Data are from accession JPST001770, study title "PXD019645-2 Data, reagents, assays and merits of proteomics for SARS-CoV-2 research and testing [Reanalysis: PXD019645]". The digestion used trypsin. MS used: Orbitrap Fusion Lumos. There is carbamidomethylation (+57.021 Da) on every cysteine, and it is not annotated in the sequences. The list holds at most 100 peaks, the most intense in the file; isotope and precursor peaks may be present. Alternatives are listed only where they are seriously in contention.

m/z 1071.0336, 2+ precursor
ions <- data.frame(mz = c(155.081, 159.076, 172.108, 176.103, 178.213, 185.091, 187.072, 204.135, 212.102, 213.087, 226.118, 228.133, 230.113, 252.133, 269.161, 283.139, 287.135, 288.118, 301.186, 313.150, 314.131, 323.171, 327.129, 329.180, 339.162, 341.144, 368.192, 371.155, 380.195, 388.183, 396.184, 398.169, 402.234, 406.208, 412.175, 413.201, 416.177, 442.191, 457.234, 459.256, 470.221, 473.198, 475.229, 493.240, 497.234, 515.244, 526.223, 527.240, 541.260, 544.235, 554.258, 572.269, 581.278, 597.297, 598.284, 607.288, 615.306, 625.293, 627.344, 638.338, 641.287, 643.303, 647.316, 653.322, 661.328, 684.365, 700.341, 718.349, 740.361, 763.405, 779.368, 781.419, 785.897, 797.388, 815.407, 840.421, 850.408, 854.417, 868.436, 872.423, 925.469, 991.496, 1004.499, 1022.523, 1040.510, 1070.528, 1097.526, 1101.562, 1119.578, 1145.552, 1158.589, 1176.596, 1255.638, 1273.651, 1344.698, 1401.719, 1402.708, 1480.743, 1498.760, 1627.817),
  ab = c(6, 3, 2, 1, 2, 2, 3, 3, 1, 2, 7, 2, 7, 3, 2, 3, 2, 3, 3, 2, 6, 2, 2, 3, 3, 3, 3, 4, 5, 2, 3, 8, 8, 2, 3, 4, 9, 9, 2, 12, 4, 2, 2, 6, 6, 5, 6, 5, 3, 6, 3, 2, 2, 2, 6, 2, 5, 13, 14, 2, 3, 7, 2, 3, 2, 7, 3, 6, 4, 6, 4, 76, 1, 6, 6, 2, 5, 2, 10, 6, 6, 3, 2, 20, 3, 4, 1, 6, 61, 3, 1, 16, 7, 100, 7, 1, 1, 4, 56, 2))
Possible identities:
  GETGAVGAPGAPGPPGSPGPAGPTGK - 99%
Modifications: none
Share of listed intensity explained: 77%
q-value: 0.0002
Order taken from the database: G1-E2, G4-A5, G16-S17, P20-A21, P23-T24, G25-K26
Fragment ions: 155.081 internal PG, 159.076 a2, 185.091 internal SP, 187.072 b2, 204.135 y2, 212.102 internal TGA-H2O, 226.118 internal GAP, 228.133 internal GAV, 230.113 internal TGA, 252.133 internal PGP, 283.139 internal GAPG, 288.118 b3, 313.150 internal GPTG, 323.171 internal PGAP, 327.129 b4-H2O, 329.180 internal TGAV, 380.195 internal PGAPG, 388.183 a5, 396.184 internal PGSPG, 398.169 b5-H2O, 402.234 y4, 406.208 internal PGPPG, 416.177 b5, 459.256 y5, 493.240 internal PGPPGS, 497.234 b6-H2O, 515.244 b6, 554.258 b7-H2O, 572.269 b7, 615.306 a8, 625.293 b8-H2O, 627.344 y7, 643.303 b8, 684.365 y8, 740.361 b9, 763.405 y9-H2O, 779.368 b10-H2O, 781.419 y9, 850.408 b11-H2O, 925.469 y11, 1022.523 y12, 1101.562 y13-H2O, 1119.578 y13, 1158.589 y14-H2O, 1176.596 y14, 1255.638 y15-H2O, 1273.651 y15, 1344.698 y16, 1401.719 y17, 1480.743 y18-H2O, 1498.760 y18